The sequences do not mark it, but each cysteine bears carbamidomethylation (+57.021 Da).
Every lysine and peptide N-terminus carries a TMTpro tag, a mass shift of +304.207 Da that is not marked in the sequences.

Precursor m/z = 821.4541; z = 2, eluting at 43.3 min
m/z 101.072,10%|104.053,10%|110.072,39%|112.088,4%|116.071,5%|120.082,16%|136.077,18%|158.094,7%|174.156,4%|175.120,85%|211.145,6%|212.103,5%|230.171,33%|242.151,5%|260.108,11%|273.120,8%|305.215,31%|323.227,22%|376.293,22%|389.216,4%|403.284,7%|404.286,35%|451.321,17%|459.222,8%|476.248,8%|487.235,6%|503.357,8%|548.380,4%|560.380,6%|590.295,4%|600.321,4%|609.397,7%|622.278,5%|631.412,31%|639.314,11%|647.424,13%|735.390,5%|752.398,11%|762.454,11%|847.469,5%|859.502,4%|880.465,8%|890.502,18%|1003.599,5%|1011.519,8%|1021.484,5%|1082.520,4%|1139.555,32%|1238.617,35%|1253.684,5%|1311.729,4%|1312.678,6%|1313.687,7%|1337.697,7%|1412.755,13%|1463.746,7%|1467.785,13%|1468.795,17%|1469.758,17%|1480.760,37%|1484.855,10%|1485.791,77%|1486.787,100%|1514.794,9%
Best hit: VVGAMQLYSVDR
Chance of being right: 99%
Molecular formula: C66[13C]7H121N17[15N]2O21S; Calculated mass: 1640.8881 Da; Intensity explained: 49%; Backbone bonds with an ion: 10 of 11; Precursor neutral mass: 1640.894 Da; Order not fixed by the main ion series: V10-D11
Peak assignments: 101.07 = imm(Q), 104.05 = imm(M), 112.09 = imm(R-NH3), 136.08 = imm(Y), 158.09 = y(1)-NH3, 175.12 = y(1), 242.15 = internal QL, 260.11 = internal MQ, 273.12 = y(2)-NH3, 305.22 = intact tag, 376.29 = a(1), 389.22 = y(3), 404.29 = b(1), 459.22 = y(4)-NH3, 476.25 = y(4), 503.36 = b(2), 560.38 = b(3), 622.28 = y(5)-NH3, 631.41 = b(4), 639.31 = y(5), 752.40 = y(6), 762.45 = b(5), 880.47 = y(7), 890.50 = b(6), 1003.60 = b(7), 1082.52 = y(9), 1139.56 = y(10), 1238.62 = y(11), 1253.68 = b(9), 1467.79 = b(11), 1468.80 = b(11) 13C

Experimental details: Derived from Mus musculus. Conditions of this sample: material: medial prefrontal cortex. The proteins were cleaved with trypsin. Instrument: Orbitrap Fusion Lumos.